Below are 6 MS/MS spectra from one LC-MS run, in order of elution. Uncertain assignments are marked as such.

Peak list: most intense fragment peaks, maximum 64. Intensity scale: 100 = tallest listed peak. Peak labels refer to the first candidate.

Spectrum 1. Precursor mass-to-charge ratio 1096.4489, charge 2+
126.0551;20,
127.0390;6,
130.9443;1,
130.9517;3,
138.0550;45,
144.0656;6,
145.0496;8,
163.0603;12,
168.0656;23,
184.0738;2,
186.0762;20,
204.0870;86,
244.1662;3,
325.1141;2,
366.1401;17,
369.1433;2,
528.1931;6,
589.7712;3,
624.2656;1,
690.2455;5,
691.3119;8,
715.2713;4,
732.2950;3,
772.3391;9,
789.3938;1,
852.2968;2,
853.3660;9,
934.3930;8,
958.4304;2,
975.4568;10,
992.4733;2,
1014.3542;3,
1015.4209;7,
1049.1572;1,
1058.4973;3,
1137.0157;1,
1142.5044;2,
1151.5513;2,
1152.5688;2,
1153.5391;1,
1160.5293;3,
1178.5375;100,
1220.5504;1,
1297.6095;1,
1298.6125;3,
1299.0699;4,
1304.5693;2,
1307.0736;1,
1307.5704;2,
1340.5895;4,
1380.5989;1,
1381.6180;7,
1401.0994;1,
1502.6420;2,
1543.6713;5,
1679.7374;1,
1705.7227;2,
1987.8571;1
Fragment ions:
1178.5375: Y1
204.0870: HexNAc
138.0550: HexNAc fragment
168.0656: HexNAc-2H2O
186.0762: HexNAc-H2O
366.1401: HexHexNAc
975.4568: Y0
853.3660: Y4^2
772.3391: Y3^2
691.3119: Y2^2
934.3930: Y5^2
1381.6180: Y2
528.1931: Hex2HexNAc
144.0656: HexNAc fragment
1543.6713: Y3
715.2713: b7-NH3
244.1662: y2
589.7712: Y1^2
732.2950: b7
1705.7227: Y4
789.3938: y7
First choice: ADN[+1216.4229]GTC[+57.0215]IPK
P(correct): 90%
Modified residues: an N-glycan of composition HexNAc2Hex5 on N3 and carbamidomethylation on C6
Molecular formula: C85H142N14O50S
Taxon: Bombyx mori

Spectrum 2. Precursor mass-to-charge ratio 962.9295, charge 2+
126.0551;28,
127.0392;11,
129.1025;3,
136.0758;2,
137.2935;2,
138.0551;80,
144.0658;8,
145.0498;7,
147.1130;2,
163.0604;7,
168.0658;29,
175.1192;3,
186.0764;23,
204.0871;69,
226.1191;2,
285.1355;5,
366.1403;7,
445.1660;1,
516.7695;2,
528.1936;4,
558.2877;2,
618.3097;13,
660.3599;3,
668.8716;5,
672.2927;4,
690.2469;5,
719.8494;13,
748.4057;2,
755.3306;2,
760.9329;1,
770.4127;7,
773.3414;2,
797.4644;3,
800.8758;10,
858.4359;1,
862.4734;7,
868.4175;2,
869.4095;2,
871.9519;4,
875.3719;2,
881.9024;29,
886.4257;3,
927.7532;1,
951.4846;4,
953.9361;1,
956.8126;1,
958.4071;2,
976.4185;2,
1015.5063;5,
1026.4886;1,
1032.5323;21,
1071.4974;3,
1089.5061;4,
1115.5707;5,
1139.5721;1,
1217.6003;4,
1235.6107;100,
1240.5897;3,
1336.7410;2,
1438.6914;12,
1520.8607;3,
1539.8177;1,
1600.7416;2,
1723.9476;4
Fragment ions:
1235.6107: Y1
138.0551: HexNAc fragment
204.0871: HexNAc
168.0658: HexNAc-2H2O
881.9024: Y4^2
186.0764: HexNAc-H2O
1032.5323: Y0
618.3097: Y1^2
719.8494: Y2^2
1438.6914: Y2
800.8758: Y3^2
144.0658: HexNAc fragment
366.1403: HexHexNAc
285.1355: b2
528.1936: Hex2HexNAc
672.2927: b5
886.4257: b7
129.1025: y1-H2O
147.1130: y1
1600.7416: Y3
773.3414: b6
868.4175: b7-H2O
516.7695: Y0^2
755.3306: b6-H2O
748.4057: y6
445.1660: b3
858.4359: a7
First choice: FHC[+57.0215]N[+892.3172]LTIK
P(correct): 90%
Modified residues: carbamidomethylation on C3 and an N-glycan of composition HexNAc2Hex3 on N4
Molecular formula: C80H129N15O37S

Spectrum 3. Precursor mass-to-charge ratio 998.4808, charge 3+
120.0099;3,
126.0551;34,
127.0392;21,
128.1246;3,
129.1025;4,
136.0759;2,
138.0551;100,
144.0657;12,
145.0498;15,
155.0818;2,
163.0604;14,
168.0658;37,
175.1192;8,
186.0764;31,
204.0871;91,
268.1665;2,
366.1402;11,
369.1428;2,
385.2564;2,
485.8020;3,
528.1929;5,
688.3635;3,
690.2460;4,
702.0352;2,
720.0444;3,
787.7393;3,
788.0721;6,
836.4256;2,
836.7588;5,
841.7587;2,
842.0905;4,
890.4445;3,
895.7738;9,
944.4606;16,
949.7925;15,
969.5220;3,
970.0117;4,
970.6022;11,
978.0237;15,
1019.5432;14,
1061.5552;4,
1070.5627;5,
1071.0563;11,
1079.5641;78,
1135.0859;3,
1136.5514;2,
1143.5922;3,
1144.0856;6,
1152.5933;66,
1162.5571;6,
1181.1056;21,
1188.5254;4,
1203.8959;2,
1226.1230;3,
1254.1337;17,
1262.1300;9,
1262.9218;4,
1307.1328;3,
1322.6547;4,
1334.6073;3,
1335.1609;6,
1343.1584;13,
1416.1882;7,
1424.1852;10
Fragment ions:
138.0551: HexNAc fragment
204.0871: HexNAc
1079.5641: Y1^2
1152.5933: Y1+Fuc^2
168.0658: HexNAc-2H2O
186.0764: HexNAc-H2O
1181.1056: Y2^2
1254.1337: Y2+Fuc^2
949.7925: Y5^3
978.0237: Y0^2
1343.1584: Y4^2
144.0657: HexNAc fragment
970.6022: y8
366.1402: HexHexNAc
1424.1852: Y5^2
1262.1300: Y3^2
895.7738: Y4^3
175.1192: y1
788.0721: Y2^3 13C
836.7588: Y2+Fuc^3 13C
528.1929: Hex2HexNAc
842.0905: Y3^3 13C
787.7393: Y2^3
485.8020: y8^2
720.0444: Y1^3
836.4256: Y2+Fuc^3
136.0759: imm Y
841.7587: Y3^3
385.2564: y3
First choice: N[+1038.3751]TTHRPYDIHVVHPLR
P(correct): 90%
Modified residues: an N-glycan of composition HexNAc2Hex3Fuc1 on N1
Molecular formula: C127H201N31O52

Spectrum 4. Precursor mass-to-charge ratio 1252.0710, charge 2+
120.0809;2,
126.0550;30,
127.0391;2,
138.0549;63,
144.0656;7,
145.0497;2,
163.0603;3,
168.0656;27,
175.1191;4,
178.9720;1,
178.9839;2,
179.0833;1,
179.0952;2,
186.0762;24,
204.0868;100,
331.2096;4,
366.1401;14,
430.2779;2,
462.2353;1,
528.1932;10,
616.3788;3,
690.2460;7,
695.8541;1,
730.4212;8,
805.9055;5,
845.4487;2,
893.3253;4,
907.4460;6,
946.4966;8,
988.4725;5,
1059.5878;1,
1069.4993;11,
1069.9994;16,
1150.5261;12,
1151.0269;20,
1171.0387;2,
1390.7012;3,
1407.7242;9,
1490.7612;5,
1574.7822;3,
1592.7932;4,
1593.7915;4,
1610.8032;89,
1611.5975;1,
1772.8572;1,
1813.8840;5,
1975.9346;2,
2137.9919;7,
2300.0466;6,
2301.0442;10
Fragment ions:
204.0868: HexNAc
1610.8032: Y1
138.0549: HexNAc fragment
168.0656: HexNAc-2H2O
186.0762: HexNAc-H2O
1151.0269: Y5^2 13C
1069.9994: Y4^2 13C
366.1401: HexHexNAc
1150.5261: Y5^2
1069.4993: Y4^2
528.1932: Hex2HexNAc
2301.0442: Y5 13C
1407.7242: Y0
730.4212: y7
946.4966: y9
144.0656: HexNAc fragment
2137.9919: Y4
2300.0466: Y5
907.4460: Y2^2
988.4725: Y3^2
805.9055: Y1^2
1813.8840: Y2
331.2096: y3
175.1191: y1
616.3788: y6
845.4487: y8
430.2779: y4
120.0809: imm F
1975.9346: Y3
1059.5878: y10
462.2353: b4
First choice: FSN[+1095.3966]ITDNSVVGVR
P(correct): 90%
Modified residues: an N-glycan of composition HexNAc3Hex3 on N3
Molecular formula: C102H167N21O51

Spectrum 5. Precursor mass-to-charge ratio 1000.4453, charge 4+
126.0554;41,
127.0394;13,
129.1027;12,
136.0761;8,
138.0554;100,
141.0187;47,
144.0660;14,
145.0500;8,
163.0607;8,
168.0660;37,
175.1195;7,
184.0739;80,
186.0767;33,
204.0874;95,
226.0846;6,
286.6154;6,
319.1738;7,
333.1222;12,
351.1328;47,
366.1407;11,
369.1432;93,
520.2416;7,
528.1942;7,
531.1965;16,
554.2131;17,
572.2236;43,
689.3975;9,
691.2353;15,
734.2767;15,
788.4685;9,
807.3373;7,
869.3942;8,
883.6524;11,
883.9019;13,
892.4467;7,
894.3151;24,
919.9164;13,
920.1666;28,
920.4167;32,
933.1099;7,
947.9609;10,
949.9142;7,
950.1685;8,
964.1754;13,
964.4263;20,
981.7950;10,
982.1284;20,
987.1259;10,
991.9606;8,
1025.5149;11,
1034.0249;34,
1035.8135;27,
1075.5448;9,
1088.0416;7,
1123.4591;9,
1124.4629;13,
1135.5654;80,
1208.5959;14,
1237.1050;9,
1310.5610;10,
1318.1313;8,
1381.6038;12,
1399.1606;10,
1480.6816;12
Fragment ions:
138.0554: HexNAc fragment
204.0874: HexNAc
1135.5654: Y1^2
168.0660: HexNAc-2H2O
1034.0249: Y0^2
186.0767: HexNAc-H2O
1208.5959: Y1+Fuc^2
144.0660: HexNAc fragment
366.1407: HexHexNAc
987.1259: Y5^3
1399.1606: Y4^2
689.3975: y7
788.4685: y8
1237.1050: Y2^2
136.0761: imm Y
1318.1313: Y3^2
933.1099: Y4^3
892.4467: b7
319.1738: y3
175.1195: y1
528.1942: Hex2HexNAc
First choice: YKKDELDNGTDVSAVLGSR with an N-glycan of about 1931 Da, composition not settled, taking the precursor as the M+1 isotope peak
P(correct): 90%

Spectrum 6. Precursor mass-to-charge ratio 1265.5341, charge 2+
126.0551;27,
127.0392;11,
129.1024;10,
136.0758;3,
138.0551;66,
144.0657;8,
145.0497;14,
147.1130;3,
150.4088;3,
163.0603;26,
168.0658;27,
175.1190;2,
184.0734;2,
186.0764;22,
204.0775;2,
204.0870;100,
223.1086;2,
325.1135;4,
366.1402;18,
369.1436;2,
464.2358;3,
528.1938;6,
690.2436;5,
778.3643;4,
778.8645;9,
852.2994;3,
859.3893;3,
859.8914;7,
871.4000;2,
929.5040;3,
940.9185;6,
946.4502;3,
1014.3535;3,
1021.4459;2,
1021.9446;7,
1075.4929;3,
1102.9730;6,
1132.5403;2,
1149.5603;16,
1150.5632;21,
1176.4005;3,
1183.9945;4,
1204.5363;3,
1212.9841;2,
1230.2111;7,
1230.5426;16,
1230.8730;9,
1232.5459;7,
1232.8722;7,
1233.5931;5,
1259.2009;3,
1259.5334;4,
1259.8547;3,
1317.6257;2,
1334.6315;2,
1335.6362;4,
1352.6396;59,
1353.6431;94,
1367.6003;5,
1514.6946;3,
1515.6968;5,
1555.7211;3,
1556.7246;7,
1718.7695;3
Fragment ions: none made
First choice: unassigned

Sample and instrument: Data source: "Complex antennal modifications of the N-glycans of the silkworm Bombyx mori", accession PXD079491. Species of origin: Bombyx mori. Sample conditions: extract: HILIC glycopeptide enrichment, trypsin in-solution digest. Enzyme used for proteolysis: trypsin. Spectra were acquired by HCD fragmentation; the instrument was Q Exactive HF.